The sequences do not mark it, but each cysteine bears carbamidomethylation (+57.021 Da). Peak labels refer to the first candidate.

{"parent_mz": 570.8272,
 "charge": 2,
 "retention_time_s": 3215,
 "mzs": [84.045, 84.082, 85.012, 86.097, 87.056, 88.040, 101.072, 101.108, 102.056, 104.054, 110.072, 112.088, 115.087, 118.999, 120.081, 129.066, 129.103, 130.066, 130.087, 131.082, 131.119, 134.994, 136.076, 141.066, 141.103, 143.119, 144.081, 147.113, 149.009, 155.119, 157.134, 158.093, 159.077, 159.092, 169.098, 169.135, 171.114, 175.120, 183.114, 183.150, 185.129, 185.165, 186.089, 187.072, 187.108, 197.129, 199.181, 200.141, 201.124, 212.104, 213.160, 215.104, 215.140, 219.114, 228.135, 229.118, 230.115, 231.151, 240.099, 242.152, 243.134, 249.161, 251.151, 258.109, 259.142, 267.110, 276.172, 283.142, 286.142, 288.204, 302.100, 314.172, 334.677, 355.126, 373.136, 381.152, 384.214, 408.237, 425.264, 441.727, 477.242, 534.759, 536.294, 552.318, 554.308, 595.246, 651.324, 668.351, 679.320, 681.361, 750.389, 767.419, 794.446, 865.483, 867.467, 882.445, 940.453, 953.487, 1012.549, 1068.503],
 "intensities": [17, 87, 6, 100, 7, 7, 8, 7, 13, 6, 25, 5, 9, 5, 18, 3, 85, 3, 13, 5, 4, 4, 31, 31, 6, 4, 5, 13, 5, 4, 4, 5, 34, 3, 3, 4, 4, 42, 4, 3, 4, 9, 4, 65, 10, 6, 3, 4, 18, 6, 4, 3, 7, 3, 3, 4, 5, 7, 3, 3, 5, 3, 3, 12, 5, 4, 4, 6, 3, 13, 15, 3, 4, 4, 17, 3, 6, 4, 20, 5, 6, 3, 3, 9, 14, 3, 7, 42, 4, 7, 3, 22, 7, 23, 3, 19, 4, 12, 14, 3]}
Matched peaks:
- y1 +R, 175.120
- y4 +YIT, 552.318
- y5 +E, 681.361
- y6 +L, 794.446
- y8 +FA, 1012.549
- b2 +KF, 276.172
- b7, 865.483
- y1-NH3, 158.093
- b2-NH3, 259.142
- a1, 101.108
- internal ALE, 314.172
- E-H2O immonium, 84.045
- K-NH3 immonium, 84.082
- L/I immonium, 86.097
- E immonium, 102.056
- R-NH3 immonium, 112.088
- F immonium, 120.081
- Y immonium, 136.076
Match: KFALEYITR 99%
Mods: none
Explained intensity: 34%
Bonds covered: 7 of 8
Observed mass: 1139.640 Da
Order taken from the database: Y6-I7

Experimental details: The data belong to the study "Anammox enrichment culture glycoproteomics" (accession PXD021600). Species in the dataset: Candidatus Kuenenia stuttgartensis and Candidatus Brocadia sapporoensis. The digesting enzyme was trypsin. Fragmentation: HCD; instrument: Q Exactive.